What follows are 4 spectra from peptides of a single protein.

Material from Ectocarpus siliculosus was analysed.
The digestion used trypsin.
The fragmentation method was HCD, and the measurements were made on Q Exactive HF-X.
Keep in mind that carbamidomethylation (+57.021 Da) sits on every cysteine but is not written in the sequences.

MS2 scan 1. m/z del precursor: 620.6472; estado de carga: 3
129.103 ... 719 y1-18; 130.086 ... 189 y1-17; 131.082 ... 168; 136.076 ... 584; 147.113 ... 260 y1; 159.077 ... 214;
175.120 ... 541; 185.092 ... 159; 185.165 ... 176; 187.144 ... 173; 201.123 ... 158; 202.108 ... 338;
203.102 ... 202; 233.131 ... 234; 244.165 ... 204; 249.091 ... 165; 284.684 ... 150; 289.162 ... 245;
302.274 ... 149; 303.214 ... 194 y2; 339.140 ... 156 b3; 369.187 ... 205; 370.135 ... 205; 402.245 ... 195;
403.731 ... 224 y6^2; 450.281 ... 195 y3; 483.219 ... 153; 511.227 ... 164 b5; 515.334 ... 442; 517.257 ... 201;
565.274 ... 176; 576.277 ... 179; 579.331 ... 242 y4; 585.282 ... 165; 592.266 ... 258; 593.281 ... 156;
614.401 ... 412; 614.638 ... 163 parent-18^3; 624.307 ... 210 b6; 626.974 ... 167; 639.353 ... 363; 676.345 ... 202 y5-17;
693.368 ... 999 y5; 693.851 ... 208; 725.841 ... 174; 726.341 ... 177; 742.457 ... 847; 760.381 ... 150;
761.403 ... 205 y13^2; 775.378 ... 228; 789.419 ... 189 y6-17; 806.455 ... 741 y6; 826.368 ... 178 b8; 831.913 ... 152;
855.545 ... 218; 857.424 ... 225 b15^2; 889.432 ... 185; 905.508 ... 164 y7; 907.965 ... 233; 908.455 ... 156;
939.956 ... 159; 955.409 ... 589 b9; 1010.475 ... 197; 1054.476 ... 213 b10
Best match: SNHTALSDEVLNEFRK
Reliability: near certain, 99%

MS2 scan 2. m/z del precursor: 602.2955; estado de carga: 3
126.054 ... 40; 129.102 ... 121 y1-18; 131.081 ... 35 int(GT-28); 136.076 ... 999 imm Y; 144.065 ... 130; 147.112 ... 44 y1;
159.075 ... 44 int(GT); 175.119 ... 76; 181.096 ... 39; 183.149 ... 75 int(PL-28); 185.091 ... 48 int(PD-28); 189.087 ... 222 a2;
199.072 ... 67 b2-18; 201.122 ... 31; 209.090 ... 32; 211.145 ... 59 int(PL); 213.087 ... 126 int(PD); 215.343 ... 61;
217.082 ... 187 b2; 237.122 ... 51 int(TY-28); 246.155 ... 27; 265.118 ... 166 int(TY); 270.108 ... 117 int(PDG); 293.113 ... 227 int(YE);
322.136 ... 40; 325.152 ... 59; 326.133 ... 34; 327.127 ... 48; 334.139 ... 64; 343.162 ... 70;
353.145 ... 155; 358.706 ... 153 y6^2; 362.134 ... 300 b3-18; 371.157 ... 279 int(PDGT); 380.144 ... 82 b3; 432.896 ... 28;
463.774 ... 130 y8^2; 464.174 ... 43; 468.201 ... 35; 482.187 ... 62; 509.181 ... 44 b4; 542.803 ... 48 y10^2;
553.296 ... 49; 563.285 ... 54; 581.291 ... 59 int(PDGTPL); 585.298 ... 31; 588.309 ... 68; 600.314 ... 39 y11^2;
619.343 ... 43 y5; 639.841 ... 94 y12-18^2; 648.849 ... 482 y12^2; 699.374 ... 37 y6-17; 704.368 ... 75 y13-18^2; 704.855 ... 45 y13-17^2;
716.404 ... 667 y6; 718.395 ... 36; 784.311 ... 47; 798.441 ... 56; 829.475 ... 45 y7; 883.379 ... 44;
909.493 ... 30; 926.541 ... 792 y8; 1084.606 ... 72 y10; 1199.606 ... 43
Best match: DTYEPDGTPLPTNTRK
Reliability: near certain, 99%

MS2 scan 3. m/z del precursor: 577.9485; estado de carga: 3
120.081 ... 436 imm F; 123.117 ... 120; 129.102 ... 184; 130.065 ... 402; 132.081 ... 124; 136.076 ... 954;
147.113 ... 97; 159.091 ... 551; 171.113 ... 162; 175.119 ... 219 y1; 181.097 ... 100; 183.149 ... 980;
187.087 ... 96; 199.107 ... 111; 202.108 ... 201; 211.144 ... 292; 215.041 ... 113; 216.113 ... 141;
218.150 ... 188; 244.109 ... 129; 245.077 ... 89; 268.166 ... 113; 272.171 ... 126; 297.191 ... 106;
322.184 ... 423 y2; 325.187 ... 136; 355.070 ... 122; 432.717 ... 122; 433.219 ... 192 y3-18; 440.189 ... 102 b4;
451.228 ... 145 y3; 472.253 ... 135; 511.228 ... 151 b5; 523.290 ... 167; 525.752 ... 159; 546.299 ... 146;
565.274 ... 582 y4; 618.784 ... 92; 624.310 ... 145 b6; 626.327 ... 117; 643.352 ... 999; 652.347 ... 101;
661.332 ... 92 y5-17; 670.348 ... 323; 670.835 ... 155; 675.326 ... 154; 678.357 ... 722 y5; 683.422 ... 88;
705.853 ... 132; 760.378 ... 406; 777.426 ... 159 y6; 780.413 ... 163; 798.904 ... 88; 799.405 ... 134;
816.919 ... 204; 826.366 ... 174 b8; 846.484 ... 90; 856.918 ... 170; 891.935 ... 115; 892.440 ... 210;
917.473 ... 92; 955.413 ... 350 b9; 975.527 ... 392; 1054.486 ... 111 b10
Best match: SNHTALSDEVLNEFR
Reliability: near certain, 99%

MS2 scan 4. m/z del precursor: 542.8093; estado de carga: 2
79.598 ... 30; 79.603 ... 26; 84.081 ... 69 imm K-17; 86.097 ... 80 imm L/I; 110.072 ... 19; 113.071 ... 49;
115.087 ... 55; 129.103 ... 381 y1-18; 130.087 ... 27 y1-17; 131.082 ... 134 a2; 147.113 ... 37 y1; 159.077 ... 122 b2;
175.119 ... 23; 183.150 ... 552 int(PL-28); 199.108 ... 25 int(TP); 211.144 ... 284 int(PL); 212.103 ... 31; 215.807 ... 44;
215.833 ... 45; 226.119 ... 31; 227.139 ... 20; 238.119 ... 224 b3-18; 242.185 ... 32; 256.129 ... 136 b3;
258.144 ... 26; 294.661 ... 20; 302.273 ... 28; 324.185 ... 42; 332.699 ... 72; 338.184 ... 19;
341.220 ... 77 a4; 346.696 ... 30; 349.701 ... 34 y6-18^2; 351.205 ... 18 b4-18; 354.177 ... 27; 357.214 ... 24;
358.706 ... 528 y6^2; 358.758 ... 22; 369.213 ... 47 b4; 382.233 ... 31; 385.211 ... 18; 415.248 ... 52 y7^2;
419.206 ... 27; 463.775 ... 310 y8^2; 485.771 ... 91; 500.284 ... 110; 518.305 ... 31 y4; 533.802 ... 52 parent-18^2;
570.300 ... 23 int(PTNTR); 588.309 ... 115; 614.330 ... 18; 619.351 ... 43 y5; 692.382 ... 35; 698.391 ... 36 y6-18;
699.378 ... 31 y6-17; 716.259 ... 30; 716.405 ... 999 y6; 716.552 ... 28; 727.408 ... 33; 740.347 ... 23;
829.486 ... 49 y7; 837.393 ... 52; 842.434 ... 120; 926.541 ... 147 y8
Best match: GTPLPTNTRK
Reliability: near certain, 99%

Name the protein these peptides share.
Glutamine synthetase (Esi_0188_0004, D7FPA6).

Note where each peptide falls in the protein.
SNHTALSDEVLNEFR (7-21), SNHTALSDEVLNEFRK (7-22), DTYEPDGTPLPTNTRK (105-120), GTPLPTNTRK (111-120).

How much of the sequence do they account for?
Of the 363 residues in the protein, the peptides cover 32, or 9%.